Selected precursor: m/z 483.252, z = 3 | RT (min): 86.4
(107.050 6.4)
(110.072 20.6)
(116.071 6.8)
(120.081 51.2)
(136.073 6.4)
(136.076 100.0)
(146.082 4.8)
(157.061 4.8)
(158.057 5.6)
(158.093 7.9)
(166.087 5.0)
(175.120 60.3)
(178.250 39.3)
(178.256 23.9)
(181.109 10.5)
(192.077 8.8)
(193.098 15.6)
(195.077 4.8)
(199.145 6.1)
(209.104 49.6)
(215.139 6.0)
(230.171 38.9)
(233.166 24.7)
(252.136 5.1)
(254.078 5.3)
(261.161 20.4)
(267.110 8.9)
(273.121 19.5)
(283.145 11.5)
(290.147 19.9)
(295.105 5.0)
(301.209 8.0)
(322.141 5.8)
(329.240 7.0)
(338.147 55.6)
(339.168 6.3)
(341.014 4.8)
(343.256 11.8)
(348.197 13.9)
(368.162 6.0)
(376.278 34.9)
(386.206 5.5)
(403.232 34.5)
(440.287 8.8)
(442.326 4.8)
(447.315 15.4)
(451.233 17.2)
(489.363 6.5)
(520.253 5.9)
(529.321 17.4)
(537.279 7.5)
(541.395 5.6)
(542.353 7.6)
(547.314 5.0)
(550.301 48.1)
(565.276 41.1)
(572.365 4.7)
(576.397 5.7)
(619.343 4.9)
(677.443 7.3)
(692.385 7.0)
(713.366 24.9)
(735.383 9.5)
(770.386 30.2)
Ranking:
* AHEINIGYFIDR - 99%
Elemental formula: C66H98N18O19; Theoretical neutral mass: 1446.7256 Da; Backbone bonds with an ion: 10 of 11; From protein: Radical SAM domain protein (Dhaf_4178, B8FTU4); Position in protein: 56-67; Species: Desulfitobacterium hafniense; Observed mass: 1446.734 Da
Labelled peaks:
(107.050 6.4) [none]
(110.072 20.6) [immonium H]
(116.071 6.8) [none]
(120.081 51.2) [immonium F]
(136.073 6.4) [none]
(136.076 100.0) [immonium Y]
(146.082 4.8) [none]
(157.061 4.8) [none]
(158.057 5.6) [none]
(158.093 7.9) [y1-NH3]
(166.087 5.0) [none]
(175.120 60.3) [y1]
(178.250 39.3) [none]
(178.256 23.9) [none]
(181.109 10.5) [a2]
(192.077 8.8) [none]
(193.098 15.6) [none]
(195.077 4.8) [none]
(199.145 6.1) [none]
(209.104 49.6) [b2]
(215.139 6.0) [none]
(230.171 38.9) [none]
(233.166 24.7) [FI-CO internal]
(252.136 5.1) [none]
(254.078 5.3) [none]
(261.161 20.4) [FI internal]
(267.110 8.9) [HE internal]
(273.121 19.5) [y2-NH3]
(283.145 11.5) [b5++]
(290.147 19.9) [y2]
(295.105 5.0) [none]
(301.209 8.0) [none]
(322.141 5.8) [none]
(329.240 7.0) [none]
(338.147 55.6) [b3]
(339.168 6.3) [none]
(341.014 4.8) [none]
(343.256 11.8) [none]
(348.197 13.9) [none]
(368.162 6.0) [GYF internal]
(376.278 34.9) [none]
(386.206 5.5) [y3-NH3]
(403.232 34.5) [y3]
(440.287 8.8) [none]
(442.326 4.8) [none]
(447.315 15.4) [none]
(451.233 17.2) [b4]
(489.363 6.5) [none]
(520.253 5.9) [none]
(529.321 17.4) [none]
(537.279 7.5) [a5]
(541.395 5.6) [none]
(542.353 7.6) [none]
(547.314 5.0) [none]
(550.301 48.1) [y4]
(565.276 41.1) [b5]
(572.365 4.7) [none]
(576.397 5.7) [none]
(619.343 4.9) [none]
(677.443 7.3) [none]
(692.385 7.0) [none]
(713.366 24.9) [y5]
(735.383 9.5) [b7]
(770.386 30.2) [y6]

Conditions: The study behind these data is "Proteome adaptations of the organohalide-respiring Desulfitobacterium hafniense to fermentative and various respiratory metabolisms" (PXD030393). Material from Desulfitobacterium hafniense DCB-2 was analysed. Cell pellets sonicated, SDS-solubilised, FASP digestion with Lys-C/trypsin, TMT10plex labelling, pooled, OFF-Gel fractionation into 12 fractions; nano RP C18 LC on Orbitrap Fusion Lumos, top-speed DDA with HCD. The digesting enzyme was trypsin. The instrument in this experiment was Orbitrap Fusion Lumos; ions were fragmented by HCD.